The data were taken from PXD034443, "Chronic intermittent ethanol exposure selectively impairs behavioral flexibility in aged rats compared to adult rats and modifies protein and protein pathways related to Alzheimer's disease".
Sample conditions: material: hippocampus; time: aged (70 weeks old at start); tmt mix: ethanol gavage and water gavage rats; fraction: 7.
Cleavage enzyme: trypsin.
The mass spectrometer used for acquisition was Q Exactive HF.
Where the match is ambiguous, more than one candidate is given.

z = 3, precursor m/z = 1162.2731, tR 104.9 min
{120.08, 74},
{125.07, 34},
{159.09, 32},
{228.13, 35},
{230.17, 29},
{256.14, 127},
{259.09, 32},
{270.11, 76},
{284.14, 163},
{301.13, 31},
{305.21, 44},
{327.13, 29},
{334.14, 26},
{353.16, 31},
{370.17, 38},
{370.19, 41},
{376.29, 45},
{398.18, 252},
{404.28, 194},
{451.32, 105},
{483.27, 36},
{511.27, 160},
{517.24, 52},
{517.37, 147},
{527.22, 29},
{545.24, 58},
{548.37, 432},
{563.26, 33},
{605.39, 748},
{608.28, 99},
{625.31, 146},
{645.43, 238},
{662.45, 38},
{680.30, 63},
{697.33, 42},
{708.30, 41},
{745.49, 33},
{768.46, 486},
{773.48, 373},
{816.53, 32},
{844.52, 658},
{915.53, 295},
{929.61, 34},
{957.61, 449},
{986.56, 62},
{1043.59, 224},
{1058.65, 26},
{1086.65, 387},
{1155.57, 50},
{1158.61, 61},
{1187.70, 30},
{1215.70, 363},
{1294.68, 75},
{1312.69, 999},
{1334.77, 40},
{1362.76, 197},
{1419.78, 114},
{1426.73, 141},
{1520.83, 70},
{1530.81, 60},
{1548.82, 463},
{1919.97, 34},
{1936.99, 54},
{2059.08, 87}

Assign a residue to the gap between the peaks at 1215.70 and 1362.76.
Gap: 147.06 | Match: phenylalanine (F) | Residue mass: 147.07

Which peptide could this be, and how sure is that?
[+304.2071]-VLQQALEEFGEPWNLNPGDGAFYGPK[+304.2071]
Confidence: 99%

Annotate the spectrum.
1312.69 -> y10, 605.39 -> y3, 844.52 -> b5, 768.46 -> y4, 1548.82 -> b11, 957.61 -> b6, 548.37 -> y2, 1086.65 -> b7, 773.48 -> b4, 1215.70 -> b8, 915.53 -> y5, 398.18 -> PWN internal, 645.43 -> b3, 1043.59 -> y7, 1362.76 -> b9, 404.28 -> b1, 284.14 -> PW internal, 511.27 -> PWNL internal, 517.37 -> b2, 625.31 -> PWNLN internal, 1426.73 -> y11, 256.14 -> PW-CO internal, 1419.78 -> b10, 451.32 -> y1, 2059.08 -> b15, 270.11 -> PGD internal, 1294.68 -> y10-H2O, 120.08 -> immonium F, 1520.83 -> a11, 986.56 -> y6, 1158.61 -> y8, 1530.81 -> b11-H2O, 545.24 -> PGDGAF internal, 1936.99 -> y15, 376.29 -> a1, 305.21 -> cleaved tag, 1334.77 -> a9, 228.13 -> NL internal, 929.61 -> a6, 1919.97 -> y15-NH3, 745.49 -> a4, 159.09 -> immonium W, 259.09 -> EE internal, 816.53 -> a5, 301.13 -> WN internal, 1187.70 -> a8, 527.22 -> EPWN internal, 327.13 -> PGDG internal, 334.14 -> EFG internal, 1058.65 -> a7

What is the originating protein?
Threonine--tRNA ligase, mitochondrial (Tars2, Q68FW7), residues 519 to 544.